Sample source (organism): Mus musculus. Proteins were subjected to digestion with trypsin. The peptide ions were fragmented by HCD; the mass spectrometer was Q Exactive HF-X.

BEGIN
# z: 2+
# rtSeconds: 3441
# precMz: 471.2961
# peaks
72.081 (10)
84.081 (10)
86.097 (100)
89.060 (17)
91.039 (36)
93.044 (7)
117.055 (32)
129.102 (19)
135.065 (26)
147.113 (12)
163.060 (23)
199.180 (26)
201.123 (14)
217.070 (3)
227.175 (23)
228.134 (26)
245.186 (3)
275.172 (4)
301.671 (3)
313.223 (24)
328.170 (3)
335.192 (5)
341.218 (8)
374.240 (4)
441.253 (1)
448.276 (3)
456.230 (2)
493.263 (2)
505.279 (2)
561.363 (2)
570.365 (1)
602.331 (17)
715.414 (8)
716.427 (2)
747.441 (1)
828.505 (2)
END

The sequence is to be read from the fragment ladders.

The precursor sits at m/z 471.2961 with charge 2+, so the neutral mass is 940.578 Da.

y ions: C-terminus first, starting mass water plus a proton (19.018):
y1 147.113: +128.095 = K
y2 275.172: +128.059 = Q
y3 374.240: +99.068 = V
y4 505.279: +131.039 = M
y5 602.331: +97.052 = P
y6 715.414: +113.083 = L/I
y7 828.505: +113.091 = L/I
Gap from the last y ion to MH+: 113.08 = L/I

Result: ILLPMVQK, 940.578 Da (calculated). The steps do not tell L from I, so the letters chosen there are not shown by the ladders.

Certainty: confident, 99%
Peak assignments:
immonium V: 72.081
immonium K-NH3: 84.081
immonium L/I: 86.097
y1-H2O: 129.102
y1: 147.113
a2: 199.180
b2: 227.175
internal-VQ: 228.134
y2: 275.172
y5^2+: 301.671
internal-PMV: 328.170
y3: 374.240
internal-LPMV: 441.253
internal-PMVQ: 456.230
y4: 505.279
y5: 602.331
y6: 715.414
y7: 828.505